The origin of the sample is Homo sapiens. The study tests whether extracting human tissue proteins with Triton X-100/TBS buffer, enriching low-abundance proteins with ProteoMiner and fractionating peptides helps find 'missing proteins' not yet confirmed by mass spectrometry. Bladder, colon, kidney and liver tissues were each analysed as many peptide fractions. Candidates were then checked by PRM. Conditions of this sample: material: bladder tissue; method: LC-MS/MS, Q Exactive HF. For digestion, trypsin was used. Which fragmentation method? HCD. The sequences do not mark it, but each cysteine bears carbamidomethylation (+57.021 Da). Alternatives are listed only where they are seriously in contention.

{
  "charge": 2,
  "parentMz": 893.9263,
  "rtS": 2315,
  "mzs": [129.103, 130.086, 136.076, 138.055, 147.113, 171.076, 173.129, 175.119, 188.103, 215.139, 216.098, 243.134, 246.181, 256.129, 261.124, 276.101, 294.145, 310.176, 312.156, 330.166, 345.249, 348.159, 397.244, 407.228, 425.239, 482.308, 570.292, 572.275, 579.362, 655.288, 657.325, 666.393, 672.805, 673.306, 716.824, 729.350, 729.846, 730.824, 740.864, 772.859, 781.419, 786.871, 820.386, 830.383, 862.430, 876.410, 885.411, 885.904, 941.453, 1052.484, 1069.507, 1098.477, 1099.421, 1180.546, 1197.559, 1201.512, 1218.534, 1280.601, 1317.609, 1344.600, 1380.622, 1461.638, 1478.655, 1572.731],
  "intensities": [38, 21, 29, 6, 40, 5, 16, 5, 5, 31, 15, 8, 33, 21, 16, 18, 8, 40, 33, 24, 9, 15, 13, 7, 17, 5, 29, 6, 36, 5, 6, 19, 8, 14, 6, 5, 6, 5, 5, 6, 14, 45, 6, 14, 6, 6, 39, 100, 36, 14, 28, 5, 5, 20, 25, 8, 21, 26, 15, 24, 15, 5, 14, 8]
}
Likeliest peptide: EISIM[Oxidation]QQCDSPHVVK
Conf.: 0.99
Mods: oxidation on M5 | Molecular formula: C74H123N21O26S2 | Calculated monoisotopic mass: 1785.8390 Da | Mass error: -0.5 ppm
Peak labels:
147.113,y1+
246.181,y2+
345.249,y3+
482.308,y4+
579.362,y5+
666.393,y6+
781.419,y7+
941.453,y8+
1069.507,y9+
1197.559,y10+
1344.600,y11+
672.805,y11++
729.350,y12++
772.859,y13++
243.134,b2+
330.166,b3+
129.103,y1-H2O+
130.086,y1-NH3+
1052.484,y9-NH3+
1180.546,y10-NH3+
1280.601,y11-CH4SO+
740.864,y13-CH4SO++
312.156,b3-H2O+
425.239,b4-H2O+
572.275,b5-H2O+
215.139,a2+
885.411,precursor-NH3++
261.124,IM[Oxidation] internal
276.101,M[Oxidation]Q internal
348.159,SIM[Oxidation] internal
729.846,y12++ 13C